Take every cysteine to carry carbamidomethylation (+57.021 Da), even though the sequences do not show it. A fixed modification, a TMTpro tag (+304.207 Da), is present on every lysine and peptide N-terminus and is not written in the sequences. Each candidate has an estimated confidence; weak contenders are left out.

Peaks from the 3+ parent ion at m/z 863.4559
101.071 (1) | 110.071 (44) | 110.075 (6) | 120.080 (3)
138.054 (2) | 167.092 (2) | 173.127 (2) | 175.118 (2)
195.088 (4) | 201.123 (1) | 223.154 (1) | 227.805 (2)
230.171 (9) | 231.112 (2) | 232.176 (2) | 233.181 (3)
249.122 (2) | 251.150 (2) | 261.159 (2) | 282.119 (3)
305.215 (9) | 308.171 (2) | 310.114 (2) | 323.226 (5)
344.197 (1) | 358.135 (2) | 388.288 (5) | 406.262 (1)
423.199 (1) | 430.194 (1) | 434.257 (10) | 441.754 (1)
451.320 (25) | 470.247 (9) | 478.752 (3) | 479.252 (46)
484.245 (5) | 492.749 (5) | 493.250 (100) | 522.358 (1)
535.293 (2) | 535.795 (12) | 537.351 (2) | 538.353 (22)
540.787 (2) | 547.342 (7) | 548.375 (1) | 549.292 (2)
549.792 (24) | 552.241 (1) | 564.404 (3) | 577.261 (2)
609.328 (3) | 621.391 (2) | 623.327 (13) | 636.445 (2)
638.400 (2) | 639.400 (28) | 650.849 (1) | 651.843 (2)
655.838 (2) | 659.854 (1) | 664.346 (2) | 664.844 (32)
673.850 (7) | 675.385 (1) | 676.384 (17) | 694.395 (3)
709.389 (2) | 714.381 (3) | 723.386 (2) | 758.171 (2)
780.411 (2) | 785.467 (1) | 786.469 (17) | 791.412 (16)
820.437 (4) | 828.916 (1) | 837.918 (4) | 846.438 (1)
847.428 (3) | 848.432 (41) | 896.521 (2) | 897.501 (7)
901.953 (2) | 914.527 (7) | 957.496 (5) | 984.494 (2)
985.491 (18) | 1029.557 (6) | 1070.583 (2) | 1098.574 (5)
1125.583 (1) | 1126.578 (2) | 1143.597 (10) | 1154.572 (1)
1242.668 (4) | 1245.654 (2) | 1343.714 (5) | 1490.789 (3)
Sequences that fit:
- EIEN(+0.98)GHIFTVNDQFTSK (confidence 99%)
Formula: C103[13C]14H180N24[15N]4O37
Error: +1.7 ppm
Intensity explained: 77%
Bond coverage: 16 of 16
Species: Homo sapiens
Measured neutral mass: 2587.346 Da
Fragment annotation:
493.250: b6(2+)
110.071: H immonium
848.432: b5
664.844: b9-H2O(2+)
639.400: y3
451.320: y1
549.792: b7(2+)
538.353: y2
985.491: b6
676.384: b3
786.469: y4
791.412: b4
623.327: b8(2+)
434.257: b1
1143.597: y7
305.215: intact tag
897.501: y5-NH3
914.527: y5
547.342: b2
673.850: b9(2+)
1029.557: y6
1098.574: b7
484.245: b6-H2O(2+)
957.496: a6
1343.714: y9
837.918: b12(2+)
1242.668: y8
820.437: a5
195.088: int(GH)
1490.789: y10
714.381: b10-H2O(2+)
120.080: F immonium
251.150: int(HI)
540.787: b7-H2O(2+)
358.135: int(NDQ)
1126.578: y7-NH3
723.386: b10(2+)
901.953: b13(2+)
249.122: int(FT)
167.092: int(GH-CO)
1245.654: b8
310.114: int(N(+0.98)GH)
1070.583: a7
308.171: int(GHI)
621.391: y3-H2O
231.112: int(FT-H2O)
896.521: y5-H2O
173.127: int(TV-CO)
261.159: int(IF)
780.411: b11(2+)
406.262: a1
223.154: int(HI-CO)
101.071: Q immonium
430.194: int(TVND)
828.916: b12-H2O(2+)
201.123: int(TV)
1125.583: y7-H2O
423.199: int(N(+0.98)GHI)

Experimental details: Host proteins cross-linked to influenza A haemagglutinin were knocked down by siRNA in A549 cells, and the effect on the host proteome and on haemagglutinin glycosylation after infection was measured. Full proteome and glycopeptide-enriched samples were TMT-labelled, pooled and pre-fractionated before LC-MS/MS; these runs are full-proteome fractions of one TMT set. Sample details: organism: Homo sapiens; influenza A virus; strain: A549; material: cells; fraction: F13. Enzyme: trypsin. Peptide fragmentation: HCD.